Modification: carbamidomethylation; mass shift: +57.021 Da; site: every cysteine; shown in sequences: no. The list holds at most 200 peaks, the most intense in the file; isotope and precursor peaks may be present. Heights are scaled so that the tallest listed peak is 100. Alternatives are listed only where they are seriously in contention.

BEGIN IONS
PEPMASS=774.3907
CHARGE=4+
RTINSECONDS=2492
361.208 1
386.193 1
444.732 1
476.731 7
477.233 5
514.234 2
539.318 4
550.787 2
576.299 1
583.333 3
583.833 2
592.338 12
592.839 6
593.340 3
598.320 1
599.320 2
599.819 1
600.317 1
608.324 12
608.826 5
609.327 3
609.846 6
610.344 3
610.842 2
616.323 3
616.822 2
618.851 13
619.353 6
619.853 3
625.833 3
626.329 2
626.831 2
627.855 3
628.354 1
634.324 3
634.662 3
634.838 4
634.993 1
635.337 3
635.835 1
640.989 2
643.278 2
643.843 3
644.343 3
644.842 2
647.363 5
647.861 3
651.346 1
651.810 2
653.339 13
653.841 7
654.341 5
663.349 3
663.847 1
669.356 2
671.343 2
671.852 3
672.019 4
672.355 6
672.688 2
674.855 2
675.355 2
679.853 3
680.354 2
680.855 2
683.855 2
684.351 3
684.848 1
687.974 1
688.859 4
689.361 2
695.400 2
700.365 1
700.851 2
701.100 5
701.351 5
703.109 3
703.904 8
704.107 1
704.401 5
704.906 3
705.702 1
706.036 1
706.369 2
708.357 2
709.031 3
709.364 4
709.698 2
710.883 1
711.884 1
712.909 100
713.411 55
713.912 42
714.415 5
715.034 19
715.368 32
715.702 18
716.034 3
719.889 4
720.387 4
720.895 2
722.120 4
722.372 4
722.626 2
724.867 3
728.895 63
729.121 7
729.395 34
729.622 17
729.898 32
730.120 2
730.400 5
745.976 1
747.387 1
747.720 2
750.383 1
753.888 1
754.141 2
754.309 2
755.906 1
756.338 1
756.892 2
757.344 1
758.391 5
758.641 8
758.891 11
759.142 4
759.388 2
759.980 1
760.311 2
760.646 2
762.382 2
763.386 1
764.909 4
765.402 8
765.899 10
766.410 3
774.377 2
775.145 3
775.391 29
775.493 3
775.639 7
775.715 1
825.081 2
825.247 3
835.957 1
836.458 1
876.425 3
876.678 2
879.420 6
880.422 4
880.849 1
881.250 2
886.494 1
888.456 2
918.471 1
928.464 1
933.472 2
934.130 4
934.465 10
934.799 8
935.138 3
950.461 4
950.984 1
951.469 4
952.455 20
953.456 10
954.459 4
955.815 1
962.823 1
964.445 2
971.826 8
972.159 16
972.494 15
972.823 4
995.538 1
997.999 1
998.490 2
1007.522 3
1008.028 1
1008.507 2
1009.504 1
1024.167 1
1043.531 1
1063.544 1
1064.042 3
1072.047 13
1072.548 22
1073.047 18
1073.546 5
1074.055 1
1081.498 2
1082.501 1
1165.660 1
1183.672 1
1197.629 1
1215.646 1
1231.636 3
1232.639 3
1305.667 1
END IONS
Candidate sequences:
* TEEERKAQKEISLKDDLEPAM[Oxidation]RGEIY | high
Modifications: oxidation on M21
Formula: C131H216N36O48S
Intensity explained: 27%
Backbone bonds with an ion: 12 of 25
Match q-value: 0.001
From protein: Uncharacterized protein (CHLRE_10g452450v5, A0A2K3DB95)
Protein positions: 717-742
Observed mass: 3093.534 Da
Stretches of unproven order: T1-Q8, L13-K14, A20-E24
Peak labels:
444.732 → y8-CH4SO++
476.731 → y8++
477.233 → y8++ isotope
550.787 → b9++
634.324 → b16+++
634.662 → b16+++ isotope
634.993 → b16+++ 2nd isotope
671.852 → b11++
672.019 → b17+++
672.355 → b17+++ isotope
672.688 → b17+++ 2nd isotope
708.357 → y18+++
715.034 → b18+++
715.368 → b12++
747.387 → b19+++
747.720 → b19+++ isotope
758.391 → parent-CH4SO++++
758.641 → parent-CH4SO++++ isotope
758.891 → parent-CH4SO++++ 2nd isotope
759.142 → parent-CH4SO++++ 3rd isotope
835.957 → b14++
836.458 → b14++ isotope
888.456 → y8-CH4SO
933.472 → y16++
934.130 → b24+++
934.465 → b24+++ isotope
934.799 → b24+++ 2nd isotope
935.138 → b24+++ 3rd isotope
950.984 → b16++
952.455 → y8
953.456 → y8 isotope
954.459 → y8 2nd isotope
971.826 → b25+++
972.159 → b25+++ isotope
972.494 → b25+++ 2nd isotope
972.823 → b25+++ 3rd isotope
997.999 → y17++
1007.522 → b17++
1008.028 → b17++ isotope
1072.047 → b18++
1072.548 → b18++ isotope
1073.047 → b18++ 2nd isotope
1073.546 → b18++ 3rd isotope
1081.498 → y9
1082.501 → y9 isotope

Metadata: Sample source (organism): Chlamydomonas reinhardtii. Conditions of this sample: run type: fraction series; strain: UTEX 90; material: whole-cell native extract; treatment: DSSO crosslinking (0.5 mM, 1 hour); extract: size exclusion chromatography fraction of native extract; fraction: SEC fraction 6. The peptides come from proteins digested with chymotrypsin. Acquired on Orbitrap Fusion Lumos with CID.